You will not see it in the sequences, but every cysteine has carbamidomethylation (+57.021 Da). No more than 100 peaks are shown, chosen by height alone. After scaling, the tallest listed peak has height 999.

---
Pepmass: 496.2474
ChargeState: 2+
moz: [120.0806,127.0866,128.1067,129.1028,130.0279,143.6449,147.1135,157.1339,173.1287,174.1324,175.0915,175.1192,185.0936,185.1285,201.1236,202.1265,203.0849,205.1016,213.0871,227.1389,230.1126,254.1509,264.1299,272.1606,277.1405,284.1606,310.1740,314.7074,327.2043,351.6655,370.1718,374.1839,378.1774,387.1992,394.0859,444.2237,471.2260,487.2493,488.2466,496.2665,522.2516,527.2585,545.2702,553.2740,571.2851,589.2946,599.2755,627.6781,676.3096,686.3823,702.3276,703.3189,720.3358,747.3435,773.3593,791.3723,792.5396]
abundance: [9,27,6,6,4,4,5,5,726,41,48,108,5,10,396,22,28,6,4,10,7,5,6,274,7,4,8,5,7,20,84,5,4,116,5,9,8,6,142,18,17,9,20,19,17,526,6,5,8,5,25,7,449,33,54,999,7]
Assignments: 175.1192 is y1, 387.1992 is y3, 488.2466 is y4, 589.2946 is y5, 720.3358 is y6, 791.3723 is y7, 201.1236 is b2, 272.1606 is b3, 370.1718 is y3-NH3, 571.2851 is y5-H2O, 702.3276 is y6-H2O, 351.6655 is y6-H2O++, 773.3593 is y7-H2O, 254.1509 is b3-H2O, 173.1287 is a2, 157.1339 is internal LA-CO, 175.0915 is internal AM-CO, 185.0936 is internal PD-CO, 185.1285 is internal LA, 203.0849 is internal AM, 213.0871 is internal PD, 174.1324 is a2 M+1, 202.1265 is b2 M+1
Hits:
#1 SLAMTTPDR | very strong, 99%
Mods: none; Elemental formula: C40H70N12O15S; Explained intensity: 93%; Bond coverage: 6 of 8; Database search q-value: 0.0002; Residues whose order the peaks leave open: S1-L2, P7-D8

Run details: Organisms in this study: Spodoptera frugiperda and Trichoplusia ni. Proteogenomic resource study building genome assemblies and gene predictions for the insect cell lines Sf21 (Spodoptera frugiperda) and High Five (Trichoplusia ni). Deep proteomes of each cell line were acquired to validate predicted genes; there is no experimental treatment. Sample conditions: strain: High Five; material: cells; extract: tryptic peptides, high pH reversed-phase prefractionated; method: MaxQuant Andromeda peak list, HCD FTMS. Protease for the digest: trypsin. Fragments with a clear isotope pattern were recalculated as singly charged ions.